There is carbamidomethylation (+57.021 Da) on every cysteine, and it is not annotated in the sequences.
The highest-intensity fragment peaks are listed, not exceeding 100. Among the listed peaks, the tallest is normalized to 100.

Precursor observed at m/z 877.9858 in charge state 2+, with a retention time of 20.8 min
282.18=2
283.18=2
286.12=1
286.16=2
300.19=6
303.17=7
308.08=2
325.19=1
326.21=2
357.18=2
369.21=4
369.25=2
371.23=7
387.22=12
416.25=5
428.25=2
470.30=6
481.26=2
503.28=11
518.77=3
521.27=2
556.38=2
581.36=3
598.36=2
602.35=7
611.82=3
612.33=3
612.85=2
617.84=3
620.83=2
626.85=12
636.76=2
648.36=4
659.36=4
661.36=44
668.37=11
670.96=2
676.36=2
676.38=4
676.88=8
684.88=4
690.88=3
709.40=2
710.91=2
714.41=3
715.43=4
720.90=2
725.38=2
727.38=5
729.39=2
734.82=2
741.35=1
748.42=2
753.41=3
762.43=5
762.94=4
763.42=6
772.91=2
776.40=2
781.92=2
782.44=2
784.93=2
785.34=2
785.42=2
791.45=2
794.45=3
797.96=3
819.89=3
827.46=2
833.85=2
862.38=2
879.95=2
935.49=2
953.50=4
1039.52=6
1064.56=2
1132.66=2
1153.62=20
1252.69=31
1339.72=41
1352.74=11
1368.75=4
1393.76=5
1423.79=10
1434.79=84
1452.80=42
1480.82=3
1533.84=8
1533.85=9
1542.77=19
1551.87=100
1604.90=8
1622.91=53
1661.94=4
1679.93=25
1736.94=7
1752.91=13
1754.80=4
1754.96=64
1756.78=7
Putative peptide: VTVSPGDRVEIVSIVAGG
Confidence in the match: 99%
Species: Akkermansia muciniphila
Observed mass: 1753.957 Da
Order not shown by the fragments: V1-V3, P5-E10
Fragment annotation: {"b3-18": 282.18, "b3": 300.19, "y4": 303.17, "b4-18": 369.21, "SIVA internal": 371.23, "b4": 387.22, "y5": 416.25, "y6": 503.28, "y7": 602.35, "b12-18^2": 617.84, "b12^2": 626.85, "b13-18^2": 661.36, "y14-17^2": 676.36, "y14^2": 684.88, "y8": 715.43, "b11": 1153.62, "b12": 1252.69, "b13": 1339.72, "y14": 1368.75, "b14-18": 1434.79, "b14": 1452.80, "b15-18": 1533.85, "b15": 1551.87, "b16-18": 1604.90, "b16": 1622.91, "b17": 1679.93, "parent": 1754.96}

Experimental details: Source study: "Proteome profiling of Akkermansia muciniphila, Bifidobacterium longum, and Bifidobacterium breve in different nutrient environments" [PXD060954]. The sample is from Akkermansia muciniphila ATCC BAA-835. Conditions of this sample: strain: ATCC BAA-835; treatment: monoculture; medium: BHI base medium; material: cell pellet; time: 24 h. Proteolysis was carried out with trypsin. The peptides were measured on timsTOF Pro.